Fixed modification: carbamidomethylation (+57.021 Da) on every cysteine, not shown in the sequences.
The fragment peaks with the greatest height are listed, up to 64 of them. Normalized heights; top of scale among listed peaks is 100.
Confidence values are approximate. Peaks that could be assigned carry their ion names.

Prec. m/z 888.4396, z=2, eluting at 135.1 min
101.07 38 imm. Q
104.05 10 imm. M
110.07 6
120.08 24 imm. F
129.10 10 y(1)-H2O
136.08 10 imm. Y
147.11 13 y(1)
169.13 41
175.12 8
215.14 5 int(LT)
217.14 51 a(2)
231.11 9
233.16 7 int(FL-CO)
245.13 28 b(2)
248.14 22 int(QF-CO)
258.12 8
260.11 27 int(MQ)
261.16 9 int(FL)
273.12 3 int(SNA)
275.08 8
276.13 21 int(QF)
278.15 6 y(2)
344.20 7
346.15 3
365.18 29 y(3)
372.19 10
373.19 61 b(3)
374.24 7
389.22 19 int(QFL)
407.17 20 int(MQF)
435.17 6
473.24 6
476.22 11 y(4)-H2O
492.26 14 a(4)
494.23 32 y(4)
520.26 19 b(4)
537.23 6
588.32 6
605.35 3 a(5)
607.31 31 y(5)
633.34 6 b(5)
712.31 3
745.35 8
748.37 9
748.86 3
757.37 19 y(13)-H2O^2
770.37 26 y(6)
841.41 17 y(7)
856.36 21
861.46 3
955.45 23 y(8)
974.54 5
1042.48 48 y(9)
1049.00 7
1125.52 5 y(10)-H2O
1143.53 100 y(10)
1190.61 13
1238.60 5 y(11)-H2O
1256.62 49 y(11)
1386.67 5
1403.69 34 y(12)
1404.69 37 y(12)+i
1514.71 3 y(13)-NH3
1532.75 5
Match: LMQFLTSNAYIESMK, probability 0.99
PTMs: none
Molecular formula: C79H126N18O24S2
Theoretical neutral mass: 1774.8634 Da
Bond coverage: 13 of 14
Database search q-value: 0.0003
Measured neutral mass: 1774.865 Da
Stretches of unproven order: L1-M2

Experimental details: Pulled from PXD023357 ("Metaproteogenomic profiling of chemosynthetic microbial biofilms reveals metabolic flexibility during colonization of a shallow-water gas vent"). Experimental condition: organism: microbial mat metagenome (Epsilon- and Gammaproteobacteria); material: filamentous microbial biofilm; setting: shallow-water marine gas vent, about 3 m depth; extract: total protein, Laemmli buffer and urea, in-gel trypsin digest; method: label-free nanoLC-MS/MS, C18, Q Exactive HF, data-dependent acquisition. Enzyme: trypsin.